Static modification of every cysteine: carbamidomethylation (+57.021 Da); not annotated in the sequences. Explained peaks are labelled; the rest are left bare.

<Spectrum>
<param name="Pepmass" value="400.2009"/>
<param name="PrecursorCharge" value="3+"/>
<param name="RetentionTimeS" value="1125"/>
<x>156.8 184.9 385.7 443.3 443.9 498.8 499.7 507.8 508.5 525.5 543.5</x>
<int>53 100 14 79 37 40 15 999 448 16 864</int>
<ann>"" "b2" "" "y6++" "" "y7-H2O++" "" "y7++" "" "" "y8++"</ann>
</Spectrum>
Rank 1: LAEDREYFR
Confidence: very high
Modifications: none
Formula: C53H79N15O17
Calculated mass: 1197.5778 Da
Share of listed intensity explained: 78%
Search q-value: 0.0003
Residues the ladder does not order: D4-R9

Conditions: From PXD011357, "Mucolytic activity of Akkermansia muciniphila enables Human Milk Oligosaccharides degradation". The biological material was derived from Akkermansia muciniphila ATCC BAA-835. Sample conditions: strain: Muc T (ATCC BAA-835); material: cells; genotype: wild type; medium: basal medium with 0.5% purified mucin; time: 15 h. Digested with trypsin. Instrument = LTQ Orbitrap; fragmentation = CID. MS2 resolution: low (0.5 m/z tolerance).